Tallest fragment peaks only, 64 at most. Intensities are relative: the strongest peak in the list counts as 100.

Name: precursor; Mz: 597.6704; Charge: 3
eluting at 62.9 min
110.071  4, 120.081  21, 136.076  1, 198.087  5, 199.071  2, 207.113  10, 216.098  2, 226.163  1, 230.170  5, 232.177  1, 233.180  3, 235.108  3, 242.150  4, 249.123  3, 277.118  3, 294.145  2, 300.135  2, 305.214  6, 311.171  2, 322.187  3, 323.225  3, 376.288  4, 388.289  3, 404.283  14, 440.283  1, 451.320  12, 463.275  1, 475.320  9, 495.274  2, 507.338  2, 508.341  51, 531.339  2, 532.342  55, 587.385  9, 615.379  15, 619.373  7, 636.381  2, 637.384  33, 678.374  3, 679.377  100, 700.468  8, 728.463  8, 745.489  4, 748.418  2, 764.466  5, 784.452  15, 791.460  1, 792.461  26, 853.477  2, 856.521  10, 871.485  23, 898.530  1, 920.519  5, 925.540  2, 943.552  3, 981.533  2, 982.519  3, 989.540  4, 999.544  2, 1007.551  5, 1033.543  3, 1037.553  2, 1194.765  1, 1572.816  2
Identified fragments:
451.320	y1 +K(+304.21)
226.163	y1 2+
508.341	y2 +G
637.384	y3 +E
784.452	y4 +F
871.485	y5 +S
999.544	y6 +Q
404.283	b1 +(+304.21)-V
475.320	b2 +A
532.342	b3 +G
679.377	b4 +M(+15.99)
792.461	b5 +L
920.519	b6 +Q
1007.551	b7 +S
619.373	y3-H2O
853.477	y5-H2O
981.533	y6-H2O
982.519	y6-NH3
615.379	b4-CH4SO
728.463	b5-CH4SO
856.521	b6-CH4SO
943.552	b7-CH4SO
989.540	b7-H2O
376.288	a1
764.466	a5
198.087	internal QS-H2O
207.113	internal SF-CO
216.098	internal QS
235.108	internal SF
242.150	internal LQ
249.123	internal FE-CO
277.118	internal FE
120.081	immonium F
305.214	intact tag
Potential peptides:
1. (+304.21)-VAGM(+15.99)LQSFEGK(+304.21) (confidence 99%)
Precursor mass error: +0.0 ppm
Bonds covered: 10 of 10
From protein: NADH-ubiquinone oxidoreductase 75 kDa subunit, mitochondrial (Ndufs1, Q66HF1)
Species: Rattus norvegicus
Residues whose order the peaks leave open: none

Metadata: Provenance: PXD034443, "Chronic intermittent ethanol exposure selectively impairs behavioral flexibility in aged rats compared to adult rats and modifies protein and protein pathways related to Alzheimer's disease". The sample originates from Rattus norvegicus. Experimental condition: material: hippocampus; time: aged (70 weeks old at start); tmt mix: ethanol gavage and water gavage rats; fraction: 6. Proteolytic enzyme: trypsin. The measurements were made on Q Exactive HF.